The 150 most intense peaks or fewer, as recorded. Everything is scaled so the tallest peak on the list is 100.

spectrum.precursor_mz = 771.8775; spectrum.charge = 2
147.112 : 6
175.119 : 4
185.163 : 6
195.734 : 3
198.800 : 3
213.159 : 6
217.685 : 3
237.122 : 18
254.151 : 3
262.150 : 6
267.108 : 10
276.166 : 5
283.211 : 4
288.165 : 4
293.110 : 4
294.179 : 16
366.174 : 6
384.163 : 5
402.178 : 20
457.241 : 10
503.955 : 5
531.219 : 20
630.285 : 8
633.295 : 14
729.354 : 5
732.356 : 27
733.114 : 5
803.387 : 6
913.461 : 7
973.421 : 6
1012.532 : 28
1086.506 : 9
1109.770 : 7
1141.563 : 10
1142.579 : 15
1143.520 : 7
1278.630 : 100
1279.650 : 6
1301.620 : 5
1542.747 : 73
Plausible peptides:
1. TYHEVVDEIYFK	0.99
Modifications: none | Calculated mass: 1541.7402 Da | Precursor error: +0.2 ppm | Bonds covered: 9 of 11 | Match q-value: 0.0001 | Taxon: Homo sapiens | Precursor neutral mass: 1541.740 Da | Residues the ladder does not order: T1-Y2, D7-E8
Annotation:
147.112 → y1
237.122 → a2
267.108 → HE internal
294.179 → y2
366.174 → HEV internal
384.163 → b3-H2O
402.178 → b3
457.241 → y3
531.219 → b4
630.285 → b5
729.354 → b6
913.461 → y7
973.421 → b8
1012.532 → y8
1086.506 → b9
1141.563 → y9
1278.630 → y10
1542.747 → p

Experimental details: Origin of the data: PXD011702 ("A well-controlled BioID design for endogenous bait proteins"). Derived from Homo sapiens. Recorded for this sample: strain: HCT116; material: cells; treatment: doxorubicin and biotin; dose: doxorubicin 1 µM; biotin 50 µM; time: 24 h; medium: McCoy's 5A with dialyzed FBS; extract: streptavidin enrichment of biotinylated proteins. Proteins were subjected to digestion with trypsin. The spectra were recorded on Q Exactive. Charge deconvolution was applied to those fragments whose charge was readable.